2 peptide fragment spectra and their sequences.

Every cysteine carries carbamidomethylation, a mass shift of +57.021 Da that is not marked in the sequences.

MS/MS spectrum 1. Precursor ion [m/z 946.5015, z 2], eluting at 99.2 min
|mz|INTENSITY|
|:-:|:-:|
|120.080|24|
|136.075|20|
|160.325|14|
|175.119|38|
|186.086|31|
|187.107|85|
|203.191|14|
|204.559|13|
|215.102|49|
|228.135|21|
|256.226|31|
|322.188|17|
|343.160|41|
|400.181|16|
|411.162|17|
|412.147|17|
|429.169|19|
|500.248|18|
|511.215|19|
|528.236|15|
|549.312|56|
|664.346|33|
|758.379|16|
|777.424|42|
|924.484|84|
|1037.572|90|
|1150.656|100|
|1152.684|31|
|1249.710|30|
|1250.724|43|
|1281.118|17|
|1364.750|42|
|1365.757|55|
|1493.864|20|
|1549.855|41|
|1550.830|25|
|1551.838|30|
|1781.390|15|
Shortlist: {"DVQGQDVLLFIDNIFR": "99%"}
PTMs: none
Monoisotopic mass: 1890.9840 Da
Order taken from the database: D1-V2, N13-I14
Peak annotations:
1150.66	y9
1037.57	y8
187.11	a2
924.48	y7
549.31	y4
1365.76	y11+i
215.10	b2
1250.72	y10+i
777.42	y6
1364.75	y11
343.16	b3
175.12	y1
664.35	y5
186.09	internal QG
1249.71	y10
120.08	immonium F
228.14	internal VQ
429.17	internal QGQD
511.22	b5-NH3
500.25	a5
322.19	y2
400.18	b4
528.24	b5

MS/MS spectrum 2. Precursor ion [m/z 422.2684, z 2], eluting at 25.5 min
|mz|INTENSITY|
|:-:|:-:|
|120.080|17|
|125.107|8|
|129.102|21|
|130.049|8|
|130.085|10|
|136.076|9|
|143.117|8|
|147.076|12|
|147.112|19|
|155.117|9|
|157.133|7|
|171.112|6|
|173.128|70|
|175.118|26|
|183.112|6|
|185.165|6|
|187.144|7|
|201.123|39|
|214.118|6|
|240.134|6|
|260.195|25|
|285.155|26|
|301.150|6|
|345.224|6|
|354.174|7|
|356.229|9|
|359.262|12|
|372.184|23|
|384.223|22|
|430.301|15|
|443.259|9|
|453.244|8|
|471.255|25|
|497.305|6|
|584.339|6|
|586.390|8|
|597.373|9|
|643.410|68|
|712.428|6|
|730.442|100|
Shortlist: {"LSGGVAVIK": "98%"}
PTMs: none
Monoisotopic mass: 842.5226 Da
Order taken from the database: G4-V5
Peak annotations:
730.44	y8
173.13	a2
643.41	y7
201.12	b2
285.16	internal GGVA
260.20	y2
129.10	y1-H2O
147.11	y1
430.30	y4
359.26	y3
130.09	y1-NH3
143.12	internal VA-CO
586.39	y6
214.12	internal GGV
183.11	b2-H2O
712.43	y8-H2O
171.11	internal VA
301.15	internal SGGV
584.34	b7
240.13	b3-H2O

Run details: Proteins recovered from the wall material of a royal tomb were analysed by metaproteomics, without prior assumptions, to identify proteins and their taxonomic origins and so reconstruct the materials used in consecration rituals. One wall sample was prepared with short or long SDS-PAGE migration, with or without cysteine-modifying reagents. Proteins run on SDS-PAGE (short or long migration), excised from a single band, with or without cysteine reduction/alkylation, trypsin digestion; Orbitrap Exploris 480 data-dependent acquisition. Conditions of this sample: material: tomb wall material. The digesting enzyme was trypsin. The instrument was Orbitrap Exploris 480.